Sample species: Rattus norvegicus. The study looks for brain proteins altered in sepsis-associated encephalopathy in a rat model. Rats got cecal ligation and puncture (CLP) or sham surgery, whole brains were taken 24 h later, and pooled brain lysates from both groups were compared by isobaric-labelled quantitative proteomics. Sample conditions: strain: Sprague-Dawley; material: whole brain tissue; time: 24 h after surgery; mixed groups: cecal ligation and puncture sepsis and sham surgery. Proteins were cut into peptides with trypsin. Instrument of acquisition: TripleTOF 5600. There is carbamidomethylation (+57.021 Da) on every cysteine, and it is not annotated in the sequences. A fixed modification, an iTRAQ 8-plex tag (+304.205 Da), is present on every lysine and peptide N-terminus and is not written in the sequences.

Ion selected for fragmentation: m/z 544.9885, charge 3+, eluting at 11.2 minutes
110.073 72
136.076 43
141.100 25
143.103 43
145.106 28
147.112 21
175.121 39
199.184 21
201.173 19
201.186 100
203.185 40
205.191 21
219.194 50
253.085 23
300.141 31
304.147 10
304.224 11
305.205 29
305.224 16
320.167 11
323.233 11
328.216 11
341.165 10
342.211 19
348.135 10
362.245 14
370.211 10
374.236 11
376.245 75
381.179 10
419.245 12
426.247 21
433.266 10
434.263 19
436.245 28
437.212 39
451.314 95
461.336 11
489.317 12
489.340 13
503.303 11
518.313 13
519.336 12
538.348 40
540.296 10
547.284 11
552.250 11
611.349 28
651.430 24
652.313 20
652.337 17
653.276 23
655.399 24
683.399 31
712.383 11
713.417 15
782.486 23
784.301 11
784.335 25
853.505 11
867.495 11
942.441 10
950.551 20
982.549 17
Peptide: ALGHPAMLSK, 99%
PTMs: only the fixed ones
Monoisotopic mass: 1631.9643 Da
Share of listed intensity explained: 31%
Source protein: ubiquitinyl hydrolase 1 (Usp9x, A0A0G2K2C7)
Protein positions: 1708-1717
Species: Rattus norvegicus
Measured neutral mass: 1631.944 Da
Residues the ladder does not order: G3-H4
Peak labels:
  451.31 y1
  538.35 y2
  651.43 y3
  782.49 y4
  853.51 y5
  950.55 y6
  376.25 b1
  489.34 b2
  683.40 b4
  342.21 b4^2
  426.25 b6^2
  982.55 b7
  461.34 a2
  110.07 immonium H